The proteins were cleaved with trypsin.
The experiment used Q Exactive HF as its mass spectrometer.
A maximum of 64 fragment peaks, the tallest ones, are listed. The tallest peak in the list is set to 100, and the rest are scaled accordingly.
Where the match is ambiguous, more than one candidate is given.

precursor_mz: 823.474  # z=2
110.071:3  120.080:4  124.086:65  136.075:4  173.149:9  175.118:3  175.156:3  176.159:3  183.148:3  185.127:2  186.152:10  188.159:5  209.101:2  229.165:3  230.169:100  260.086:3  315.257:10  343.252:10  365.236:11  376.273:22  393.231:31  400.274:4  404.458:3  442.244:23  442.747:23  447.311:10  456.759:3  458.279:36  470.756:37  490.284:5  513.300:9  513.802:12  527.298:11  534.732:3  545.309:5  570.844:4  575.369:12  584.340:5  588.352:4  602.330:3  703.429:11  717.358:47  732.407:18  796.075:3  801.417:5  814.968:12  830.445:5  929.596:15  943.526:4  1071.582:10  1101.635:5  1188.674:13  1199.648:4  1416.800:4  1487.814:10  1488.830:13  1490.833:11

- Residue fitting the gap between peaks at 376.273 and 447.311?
  The step is 71.038; alanine (A) has residue mass 71.037 and matches it.

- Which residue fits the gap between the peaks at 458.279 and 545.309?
  The gap is 87.030, which matches serine (S), residue mass 87.032.

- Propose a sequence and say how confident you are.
  (+229.16)-LDSGDLLQQAK(+229.16)
Certainty: almost certain

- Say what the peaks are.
    230.169 whole tag
  260.086 internal DSG
  315.257 a1
  343.252 b1
  376.273 y1
  447.311 y2
  458.279 b2
  527.298 b3-18
  545.309 b3
  575.369 y3
  602.330 b4
  703.429 y4
  717.358 b5
  814.968 prec-17^2
  830.445 b6
  929.596 y6
  943.526 b7
  1071.582 b8
  1101.635 y8
  1188.674 y9
  1199.648 b9

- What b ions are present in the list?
  b1, b2, b3, b4, b5, b6, b7, b8 and b9.

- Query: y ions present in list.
  y1, y2, y3, y4, y6, y8 and y9.